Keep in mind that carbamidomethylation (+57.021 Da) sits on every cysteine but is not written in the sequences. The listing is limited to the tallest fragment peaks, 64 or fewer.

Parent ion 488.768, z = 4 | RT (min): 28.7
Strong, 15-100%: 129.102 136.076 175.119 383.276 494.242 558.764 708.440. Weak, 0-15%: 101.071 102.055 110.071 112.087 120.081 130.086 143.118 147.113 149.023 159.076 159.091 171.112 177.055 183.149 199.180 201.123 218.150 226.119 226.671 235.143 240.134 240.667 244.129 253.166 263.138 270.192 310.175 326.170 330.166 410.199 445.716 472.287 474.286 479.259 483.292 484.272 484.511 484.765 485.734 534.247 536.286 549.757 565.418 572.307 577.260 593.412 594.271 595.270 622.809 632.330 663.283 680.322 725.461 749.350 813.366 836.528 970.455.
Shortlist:
* LRLPLDKEPARECAQR: almost certain, 99%
Mods: only the fixed ones
Formula: C82H142N28O25S
Matched intensity: 57%
Backbone bonds with an ion: 12 of 15
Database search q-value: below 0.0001
Protein match: Plectin (PLEC, Q15149)
Protein's organism: Homo sapiens
Order not shown by the fragments: L1-R2, C13-Q15
Peak identities:
| m/z | ion |
|---|---|
| 175.119 | y_1+ |
| 534.247 | y_4+ |
| 663.283 | y_5+ |
| 410.199 | y_6++ |
| 445.716 | y_7++ |
| 494.242 | y_8++ |
| 558.764 | y_9++ |
| 622.809 | y_10++ |
| 680.322 | y_11++ |
| 270.192 | b_2+ |
| 383.276 | b_3+ |
| 240.667 | b_4++ |
| 593.412 | b_5+ |
| 708.440 | b_6+ |
| 836.528 | b_7+ |
| 483.292 | b_8++ |
| 970.455 | y_8-NH3+ |
| 485.734 | y_8-NH3++ |
| 549.757 | y_9-H2O++ |
| 253.166 | b_2-NH3+ |
| 474.286 | b_8-H2O++ |
| 565.418 | a_5+ |
| 484.511 | prec-NH3++++ |
| 244.129 | int. DK |
| 326.170 | int. PLD |
| 101.071 | Q immonium |
| 102.055 | E immonium |
| 112.087 | R-NH3 immonium |
| 484.765 | prec-NH3++++ iso1 |

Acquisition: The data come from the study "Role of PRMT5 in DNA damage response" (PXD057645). Derived from Homo sapiens. Sample conditions: treatment: untreated. The protein sample was treated with trypsin for digestion. Instrument: Orbitrap Exploris 240, HCD.